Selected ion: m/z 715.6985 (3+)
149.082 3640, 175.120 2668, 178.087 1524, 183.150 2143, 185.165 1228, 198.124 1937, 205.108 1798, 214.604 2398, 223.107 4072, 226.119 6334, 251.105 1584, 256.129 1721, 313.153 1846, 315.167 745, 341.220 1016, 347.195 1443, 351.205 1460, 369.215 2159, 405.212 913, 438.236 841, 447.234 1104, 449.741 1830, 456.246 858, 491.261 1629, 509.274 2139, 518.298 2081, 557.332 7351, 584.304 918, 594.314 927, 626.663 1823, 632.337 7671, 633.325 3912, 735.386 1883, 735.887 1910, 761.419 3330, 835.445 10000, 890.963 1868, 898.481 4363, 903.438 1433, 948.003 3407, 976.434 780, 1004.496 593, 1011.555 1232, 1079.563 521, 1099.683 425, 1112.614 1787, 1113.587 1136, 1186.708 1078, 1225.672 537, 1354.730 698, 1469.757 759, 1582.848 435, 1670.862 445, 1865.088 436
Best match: YSPQSIDELTIHKDITER
Conf.: 99%
Molecular formula: C93H149N25O33 | Monoisotopic mass: 2144.0750 Da | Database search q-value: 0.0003 | Source protein: Replication factor C subunit 5, putative (PF3D7_1111100, Q8IIQ1) | Organism: Plasmodium falciparum | Observed mass: 2144.074 Da
Fragment ions:
149.082 3640 <unassigned>, 175.120 2668 <y1>, 178.087 1524 <unassigned>, 183.150 2143 <unassigned>, 185.165 1228 <unassigned>, 198.124 1937 <PQ-CO internal>, 205.108 1798 <unassigned>, 214.604 2398 <unassigned>, 223.107 4072 <a2>, 226.119 6334 <PQ internal>, 251.105 1584 <b2>, 256.129 1721 <unassigned>, 313.153 1846 <SPQ internal>, 315.167 745 <unassigned>, 341.220 1016 <unassigned>, 347.195 1443 <unassigned>, 351.205 1460 <unassigned>, 369.215 2159 <unassigned>, 405.212 913 <y3>, 438.236 841 <unassigned>, 447.234 1104 <unassigned>, 449.741 1830 <y7^2>, 456.246 858 <unassigned>, 491.261 1629 <unassigned>, 509.274 2139 <unassigned>, 518.298 2081 <y4>, 557.332 7351 <unassigned>, 584.304 918 <unassigned>, 594.314 927 <unassigned>, 626.663 1823 <unassigned>, 632.337 7671 <y16^3>, 633.325 3912 <y5>, 735.386 1883 <y12^2>, 735.887 1910 <y12^2 iso1>, 761.419 3330 <y6>, 835.445 10000 <y14^2>, 890.963 1868 <y15-NH3^2>, 898.481 4363 <y7>, 903.438 1433 <unassigned>, 948.003 3407 <y16^2>, 976.434 780 <unassigned>, 1004.496 593 <unassigned>, 1011.555 1232 <y8>, 1079.563 521 <unassigned>, 1099.683 425 <unassigned>, 1112.614 1787 <y9>, 1113.587 1136 <unassigned>, 1186.708 1078 <unassigned>, 1225.672 537 <unassigned>, 1354.730 698 <y11>, 1469.757 759 <y12>, 1582.848 435 <y13>, 1670.862 445 <unassigned>, 1865.088 436 <unassigned>

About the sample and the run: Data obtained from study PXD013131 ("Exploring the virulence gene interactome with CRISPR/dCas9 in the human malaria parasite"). The sample was obtained from Plasmodium falciparum 3D7. The study identifies proteins associated with var virulence gene regulatory elements in Plasmodium falciparum by targeting a tagged, catalytically inactive Cas9 to var promoters or introns, cross-linking, and immunoprecipitating chromatin for label-free proteomics. A non-targeted dCas9 strain served as background control, with replicate immunoprecipitations per strain. The sample: strain: 3D7. Peptides were generated by digestion with trypsin. The instrument in this experiment was Q Exactive HF-X; ions were fragmented by HCD.